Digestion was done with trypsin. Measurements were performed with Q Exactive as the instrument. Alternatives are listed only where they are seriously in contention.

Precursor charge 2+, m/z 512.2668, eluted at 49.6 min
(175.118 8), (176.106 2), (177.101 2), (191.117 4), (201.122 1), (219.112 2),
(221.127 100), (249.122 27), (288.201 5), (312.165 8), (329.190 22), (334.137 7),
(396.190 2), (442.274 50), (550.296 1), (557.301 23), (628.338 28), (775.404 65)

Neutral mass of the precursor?
1022.519 Da, found by subtracting 1.00728 from the m/z and multiplying the difference by 2.

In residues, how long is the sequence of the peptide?
A total of 9 residues.

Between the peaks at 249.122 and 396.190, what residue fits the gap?
The match is phenylalanine (F): gap 147.068, residue mass 147.068.

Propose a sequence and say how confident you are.
- TFFADIPGR | 99%

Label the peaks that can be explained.
175.118: y1; 191.117: FA-CO internal; 219.112: FA internal; 221.127: a2; 249.122: b2; 312.165: y3-NH3; 329.190: y3; 334.137: FAD internal; 396.190: b3; 442.274: y4; 557.301: y5; 628.338: y6; 775.404: y7